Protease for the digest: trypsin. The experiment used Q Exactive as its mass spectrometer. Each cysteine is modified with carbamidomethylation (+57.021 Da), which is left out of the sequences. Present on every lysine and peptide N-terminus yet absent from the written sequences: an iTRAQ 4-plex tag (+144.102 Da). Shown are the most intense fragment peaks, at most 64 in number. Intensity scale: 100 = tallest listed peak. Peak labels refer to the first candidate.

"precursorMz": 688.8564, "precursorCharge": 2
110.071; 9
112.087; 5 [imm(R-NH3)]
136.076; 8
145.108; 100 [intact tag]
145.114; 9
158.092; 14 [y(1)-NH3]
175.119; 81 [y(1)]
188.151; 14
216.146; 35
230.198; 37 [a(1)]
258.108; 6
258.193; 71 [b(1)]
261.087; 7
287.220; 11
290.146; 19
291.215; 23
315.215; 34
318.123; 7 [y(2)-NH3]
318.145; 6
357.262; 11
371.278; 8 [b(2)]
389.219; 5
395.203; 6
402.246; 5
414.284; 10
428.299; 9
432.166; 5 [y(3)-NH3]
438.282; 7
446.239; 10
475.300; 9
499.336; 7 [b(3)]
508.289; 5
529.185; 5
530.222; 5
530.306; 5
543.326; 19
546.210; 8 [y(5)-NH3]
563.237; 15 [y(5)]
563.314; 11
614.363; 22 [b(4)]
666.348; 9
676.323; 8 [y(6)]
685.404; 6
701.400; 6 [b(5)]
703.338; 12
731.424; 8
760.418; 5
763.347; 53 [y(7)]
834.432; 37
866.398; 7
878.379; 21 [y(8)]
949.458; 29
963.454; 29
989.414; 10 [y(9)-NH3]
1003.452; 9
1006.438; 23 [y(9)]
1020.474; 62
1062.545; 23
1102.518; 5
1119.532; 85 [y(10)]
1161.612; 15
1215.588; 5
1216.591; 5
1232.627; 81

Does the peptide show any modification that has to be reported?
No, there is none to report.

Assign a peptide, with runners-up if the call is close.
ILQDSLGGNCR [99%]